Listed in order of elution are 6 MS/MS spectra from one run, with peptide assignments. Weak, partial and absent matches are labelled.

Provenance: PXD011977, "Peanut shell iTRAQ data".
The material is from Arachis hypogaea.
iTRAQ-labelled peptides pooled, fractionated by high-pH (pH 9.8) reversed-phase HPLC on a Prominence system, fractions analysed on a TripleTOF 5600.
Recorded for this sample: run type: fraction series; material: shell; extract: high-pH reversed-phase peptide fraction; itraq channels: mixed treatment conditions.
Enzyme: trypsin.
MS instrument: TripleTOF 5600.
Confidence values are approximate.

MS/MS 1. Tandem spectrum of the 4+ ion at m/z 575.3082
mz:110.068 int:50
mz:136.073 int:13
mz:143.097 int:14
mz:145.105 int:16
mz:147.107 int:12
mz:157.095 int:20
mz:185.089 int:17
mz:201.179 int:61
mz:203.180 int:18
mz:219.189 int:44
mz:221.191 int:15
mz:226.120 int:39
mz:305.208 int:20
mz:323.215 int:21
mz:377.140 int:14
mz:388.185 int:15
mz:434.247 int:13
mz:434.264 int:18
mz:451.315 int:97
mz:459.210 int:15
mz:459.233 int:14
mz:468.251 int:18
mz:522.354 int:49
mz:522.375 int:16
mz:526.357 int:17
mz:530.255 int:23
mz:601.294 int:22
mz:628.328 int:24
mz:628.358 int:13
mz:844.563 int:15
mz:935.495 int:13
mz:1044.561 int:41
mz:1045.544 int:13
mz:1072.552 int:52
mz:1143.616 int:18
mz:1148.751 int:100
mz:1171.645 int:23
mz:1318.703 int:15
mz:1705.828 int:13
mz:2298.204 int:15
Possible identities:
1) (itraq8)-EHGIHGHVFAGSGNAAK(itraq8) via the M+1 peak 90%
2) (itraq8)-EHGIHGHVFAGSGN(deam)AAK(itraq8) 10%
Calculated monoisotopic mass: 2296.2286 Da
Intensity explained: 38%
Cleavages seen: 7 of 16
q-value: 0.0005
Order taken from the database: H2-G3, I4-G6, V8-F9, A10-A15
Ion assignments for the leading candidate:
mz:110.068 int:50 [Imm-H]
mz:136.073 int:13 [unassigned]
mz:143.097 int:14 [unassigned]
mz:145.105 int:16 [unassigned]
mz:147.107 int:12 [unassigned]
mz:157.095 int:20 [unassigned]
mz:185.089 int:17 [unassigned]
mz:201.179 int:61 [unassigned]
mz:203.180 int:18 [unassigned]
mz:219.189 int:44 [unassigned]
mz:221.191 int:15 [unassigned]
mz:226.120 int:39 [unassigned]
mz:305.208 int:20 [tag ion]
mz:323.215 int:21 [unassigned]
mz:377.140 int:14 [unassigned]
mz:388.185 int:15 [unassigned]
mz:434.247 int:13 [b1]
mz:434.264 int:18 [unassigned]
mz:451.315 int:97 [y1]
mz:459.210 int:15 [unassigned]
mz:459.233 int:14 [unassigned]
mz:468.251 int:18 [b6++]
mz:522.354 int:49 [y2]
mz:522.375 int:16 [unassigned]
mz:526.357 int:17 [unassigned]
mz:530.255 int:23 [unassigned]
mz:601.294 int:22 [unassigned]
mz:628.328 int:24 [b3]
mz:628.358 int:13 [unassigned]
mz:844.563 int:15 [unassigned]
mz:935.495 int:13 [b6]
mz:1044.561 int:41 [a7]
mz:1045.544 int:13 [unassigned]
mz:1072.552 int:52 [b7]
mz:1143.616 int:18 [unassigned]
mz:1148.751 int:100 [unassigned]
mz:1171.645 int:23 [unassigned]
mz:1318.703 int:15 [b9]
mz:1705.828 int:13 [unassigned]
mz:2298.204 int:15 [unassigned]

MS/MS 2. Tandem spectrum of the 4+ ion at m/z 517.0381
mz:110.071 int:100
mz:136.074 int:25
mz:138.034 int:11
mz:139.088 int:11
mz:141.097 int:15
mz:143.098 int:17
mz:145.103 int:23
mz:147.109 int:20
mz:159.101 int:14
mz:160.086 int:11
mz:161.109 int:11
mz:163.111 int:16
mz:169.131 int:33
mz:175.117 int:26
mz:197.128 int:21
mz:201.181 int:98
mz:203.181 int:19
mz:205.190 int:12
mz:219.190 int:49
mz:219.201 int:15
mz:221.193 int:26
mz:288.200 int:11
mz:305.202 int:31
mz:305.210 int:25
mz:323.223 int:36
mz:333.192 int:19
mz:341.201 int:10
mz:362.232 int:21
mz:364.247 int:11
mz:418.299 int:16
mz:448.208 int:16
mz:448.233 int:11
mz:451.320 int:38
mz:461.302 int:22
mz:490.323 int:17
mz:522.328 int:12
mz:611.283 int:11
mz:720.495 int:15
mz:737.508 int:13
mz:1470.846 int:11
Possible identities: no peptide assigned

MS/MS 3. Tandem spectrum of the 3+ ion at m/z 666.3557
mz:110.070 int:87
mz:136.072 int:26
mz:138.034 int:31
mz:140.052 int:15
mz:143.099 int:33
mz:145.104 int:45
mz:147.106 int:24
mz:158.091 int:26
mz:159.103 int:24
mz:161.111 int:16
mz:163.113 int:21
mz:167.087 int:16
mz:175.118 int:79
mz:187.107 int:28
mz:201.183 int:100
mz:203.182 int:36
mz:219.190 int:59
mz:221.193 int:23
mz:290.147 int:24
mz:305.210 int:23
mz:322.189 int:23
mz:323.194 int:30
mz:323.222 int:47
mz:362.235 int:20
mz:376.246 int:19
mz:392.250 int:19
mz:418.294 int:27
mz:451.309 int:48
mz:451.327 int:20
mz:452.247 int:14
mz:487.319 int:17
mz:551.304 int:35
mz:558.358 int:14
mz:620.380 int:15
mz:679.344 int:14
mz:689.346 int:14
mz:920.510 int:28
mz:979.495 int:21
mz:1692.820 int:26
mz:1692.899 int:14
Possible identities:
1) (itraq8)-SLDIERPTYTNLN(deam)R 55%
Ion assignments:
mz:110.070 int:87 [unassigned]
mz:136.072 int:26 [unassigned]
mz:138.034 int:31 [unassigned]
mz:140.052 int:15 [unassigned]
mz:143.099 int:33 [unassigned]
mz:145.104 int:45 [unassigned]
mz:147.106 int:24 [unassigned]
mz:158.091 int:26 [y1-NH3]
mz:159.103 int:24 [unassigned]
mz:161.111 int:16 [unassigned]
mz:163.113 int:21 [unassigned]
mz:167.087 int:16 [unassigned]
mz:175.118 int:79 [y1]
mz:187.107 int:28 [unassigned]
mz:201.183 int:100 [unassigned]
mz:203.182 int:36 [unassigned]
mz:219.190 int:59 [unassigned]
mz:221.193 int:23 [unassigned]
mz:290.147 int:24 [y2]
mz:305.210 int:23 [tag ion]
mz:322.189 int:23 [unassigned]
mz:323.194 int:30 [unassigned]
mz:323.222 int:47 [unassigned]
mz:362.235 int:20 [unassigned]
mz:376.246 int:19 [unassigned]
mz:392.250 int:19 [b1]
mz:418.294 int:27 [unassigned]
mz:451.309 int:48 [unassigned]
mz:451.327 int:20 [unassigned]
mz:452.247 int:14 [unassigned]
mz:487.319 int:17 [b2-H2O]
mz:551.304 int:35 [unassigned]
mz:558.358 int:14 [unassigned]
mz:620.380 int:15 [unassigned]
mz:679.344 int:14 [unassigned]
mz:689.346 int:14 [unassigned]
mz:920.510 int:28 [unassigned]
mz:979.495 int:21 [y8]
mz:1692.820 int:26 [unassigned]
mz:1692.899 int:14 [unassigned]

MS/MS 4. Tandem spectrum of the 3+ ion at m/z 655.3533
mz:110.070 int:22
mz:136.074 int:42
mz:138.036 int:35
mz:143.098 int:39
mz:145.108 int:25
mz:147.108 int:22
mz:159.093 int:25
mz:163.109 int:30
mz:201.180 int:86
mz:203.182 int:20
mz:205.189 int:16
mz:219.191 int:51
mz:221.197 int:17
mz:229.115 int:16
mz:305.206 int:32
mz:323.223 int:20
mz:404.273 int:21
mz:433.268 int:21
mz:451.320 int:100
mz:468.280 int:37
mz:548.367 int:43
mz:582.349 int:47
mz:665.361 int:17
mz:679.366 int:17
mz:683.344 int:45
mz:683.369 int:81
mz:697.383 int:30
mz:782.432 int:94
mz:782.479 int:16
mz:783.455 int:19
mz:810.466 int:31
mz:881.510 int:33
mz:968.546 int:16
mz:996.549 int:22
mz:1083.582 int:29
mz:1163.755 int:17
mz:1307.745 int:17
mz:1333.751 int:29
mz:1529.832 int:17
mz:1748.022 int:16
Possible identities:
1) (itraq8)-YSQVVSN(deam)ALDMK(itraq8) 75%
2) (itraq8)-YSQVVSNALDMK(itraq8) via the M+1 peak 20%
Ion assignments for the leading candidate:
mz:110.070 int:22 [unassigned]
mz:136.074 int:42 [Imm-Y]
mz:138.036 int:35 [unassigned]
mz:143.098 int:39 [unassigned]
mz:145.108 int:25 [unassigned]
mz:147.108 int:22 [unassigned]
mz:159.093 int:25 [unassigned]
mz:163.109 int:30 [unassigned]
mz:201.180 int:86 [unassigned]
mz:203.182 int:20 [unassigned]
mz:205.189 int:16 [unassigned]
mz:219.191 int:51 [unassigned]
mz:221.197 int:17 [unassigned]
mz:229.115 int:16 [unassigned]
mz:305.206 int:32 [unassigned]
mz:323.223 int:20 [unassigned]
mz:404.273 int:21 [unassigned]
mz:433.268 int:21 [unassigned]
mz:451.320 int:100 [y1]
mz:468.280 int:37 [b1]
mz:548.367 int:43 [unassigned]
mz:582.349 int:47 [y2]
mz:665.361 int:17 [b3-H2O]
mz:679.366 int:17 [y3-H2O]
mz:683.344 int:45 [unassigned]
mz:683.369 int:81 [b3]
mz:697.383 int:30 [y3]
mz:782.432 int:94 [b4]
mz:782.479 int:16 [unassigned]
mz:783.455 int:19 [unassigned]
mz:810.466 int:31 [y4]
mz:881.510 int:33 [b5]
mz:968.546 int:16 [b6]
mz:996.549 int:22 [y6]
mz:1083.582 int:29 [b7]
mz:1163.755 int:17 [unassigned]
mz:1307.745 int:17 [unassigned]
mz:1333.751 int:29 [unassigned]
mz:1529.832 int:17 [unassigned]
mz:1748.022 int:16 [unassigned]

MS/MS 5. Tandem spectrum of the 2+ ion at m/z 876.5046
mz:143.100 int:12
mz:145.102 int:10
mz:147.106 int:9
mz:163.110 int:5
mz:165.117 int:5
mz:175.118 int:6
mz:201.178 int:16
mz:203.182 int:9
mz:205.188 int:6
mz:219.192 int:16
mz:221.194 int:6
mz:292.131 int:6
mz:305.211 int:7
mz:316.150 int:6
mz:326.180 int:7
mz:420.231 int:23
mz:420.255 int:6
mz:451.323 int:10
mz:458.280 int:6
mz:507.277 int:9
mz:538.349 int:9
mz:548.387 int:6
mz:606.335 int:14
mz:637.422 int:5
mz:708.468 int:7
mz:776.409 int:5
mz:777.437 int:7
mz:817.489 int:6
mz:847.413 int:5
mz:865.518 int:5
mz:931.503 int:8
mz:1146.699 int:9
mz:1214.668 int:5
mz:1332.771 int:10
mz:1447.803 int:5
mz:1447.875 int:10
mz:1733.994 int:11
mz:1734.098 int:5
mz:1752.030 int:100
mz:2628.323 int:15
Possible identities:
1) (itraq8)-N(deam)SVPLDIAVSK(itraq8) 95%
Calculated monoisotopic mass: 1751.0290 Da
Mass error: -19.6 ppm
Intensity explained: 41%
Cleavages seen: 7 of 10
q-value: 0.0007
Order taken from the database: N1-S2, P4-D6
Ion assignments:
mz:143.100 int:12 [unassigned]
mz:145.102 int:10 [unassigned]
mz:147.106 int:9 [unassigned]
mz:163.110 int:5 [unassigned]
mz:165.117 int:5 [unassigned]
mz:175.118 int:6 [unassigned]
mz:201.178 int:16 [unassigned]
mz:203.182 int:9 [unassigned]
mz:205.188 int:6 [unassigned]
mz:219.192 int:16 [unassigned]
mz:221.194 int:6 [unassigned]
mz:292.131 int:6 [unassigned]
mz:305.211 int:7 [tag ion]
mz:316.150 int:6 [unassigned]
mz:326.180 int:7 [unassigned]
mz:420.231 int:23 [unassigned]
mz:420.255 int:6 [unassigned]
mz:451.323 int:10 [y1]
mz:458.280 int:6 [unassigned]
mz:507.277 int:9 [b2]
mz:538.349 int:9 [y2]
mz:548.387 int:6 [unassigned]
mz:606.335 int:14 [b3]
mz:637.422 int:5 [y3]
mz:708.468 int:7 [y4]
mz:776.409 int:5 [unassigned]
mz:777.437 int:7 [unassigned]
mz:817.489 int:6 [unassigned]
mz:847.413 int:5 [unassigned]
mz:865.518 int:5 [unassigned]
mz:931.503 int:8 [b6]
mz:1146.699 int:9 [y8]
mz:1214.668 int:5 [unassigned]
mz:1332.771 int:10 [unassigned]
mz:1447.803 int:5 [unassigned]
mz:1447.875 int:10 [unassigned]
mz:1733.994 int:11 [unassigned]
mz:1734.098 int:5 [unassigned]
mz:1752.030 int:100 [precursor]
mz:2628.323 int:15 [unassigned]

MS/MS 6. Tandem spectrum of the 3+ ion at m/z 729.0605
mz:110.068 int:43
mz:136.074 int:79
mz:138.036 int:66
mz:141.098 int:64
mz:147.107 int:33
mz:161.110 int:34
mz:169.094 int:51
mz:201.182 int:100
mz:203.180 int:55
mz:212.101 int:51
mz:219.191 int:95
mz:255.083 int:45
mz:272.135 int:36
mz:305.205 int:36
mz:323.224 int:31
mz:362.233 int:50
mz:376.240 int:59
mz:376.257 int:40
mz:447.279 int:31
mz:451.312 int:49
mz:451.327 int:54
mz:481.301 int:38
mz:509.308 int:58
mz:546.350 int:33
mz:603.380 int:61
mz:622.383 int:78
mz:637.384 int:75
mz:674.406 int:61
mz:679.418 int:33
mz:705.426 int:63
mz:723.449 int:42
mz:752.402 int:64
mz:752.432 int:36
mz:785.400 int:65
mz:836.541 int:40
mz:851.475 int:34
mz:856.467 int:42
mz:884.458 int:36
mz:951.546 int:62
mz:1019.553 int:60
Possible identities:
1) (itraq8)-GFLTIN(deam)SQPAVN(deam)GEK(itraq8) 95%
Calculated monoisotopic mass: 2184.1888 Da
Mass error: -13.3 ppm
Intensity explained: 30%
Cleavages seen: 9 of 14
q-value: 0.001
Source protein: Methylenetetrahydrofolate reductase (Ahy_A01g003736, A0A445ETR1)
Protein positions: 437-451
Order taken from the database: T4-N6, S7-Q8, P9-A10, G13-E14
Ion assignments:
mz:110.068 int:43 [unassigned]
mz:136.074 int:79 [unassigned]
mz:138.036 int:66 [unassigned]
mz:141.098 int:64 [unassigned]
mz:147.107 int:33 [unassigned]
mz:161.110 int:34 [unassigned]
mz:169.094 int:51 [unassigned]
mz:201.182 int:100 [unassigned]
mz:203.180 int:55 [unassigned]
mz:212.101 int:51 [unassigned]
mz:219.191 int:95 [unassigned]
mz:255.083 int:45 [unassigned]
mz:272.135 int:36 [unassigned]
mz:305.205 int:36 [unassigned]
mz:323.224 int:31 [unassigned]
mz:362.233 int:50 [b1]
mz:376.240 int:59 [unassigned]
mz:376.257 int:40 [unassigned]
mz:447.279 int:31 [unassigned]
mz:451.312 int:49 [y1]
mz:451.327 int:54 [unassigned]
mz:481.301 int:38 [a2]
mz:509.308 int:58 [b2]
mz:546.350 int:33 [unassigned]
mz:603.380 int:61 [unassigned]
mz:622.383 int:78 [b3]
mz:637.384 int:75 [y3]
mz:674.406 int:61 [unassigned]
mz:679.418 int:33 [unassigned]
mz:705.426 int:63 [b4-H2O]
mz:723.449 int:42 [unassigned]
mz:752.402 int:64 [y4]
mz:752.432 int:36 [unassigned]
mz:785.400 int:65 [unassigned]
mz:836.541 int:40 [unassigned]
mz:851.475 int:34 [y5]
mz:856.467 int:42 [unassigned]
mz:884.458 int:36 [unassigned]
mz:951.546 int:62 [b6]
mz:1019.553 int:60 [y7]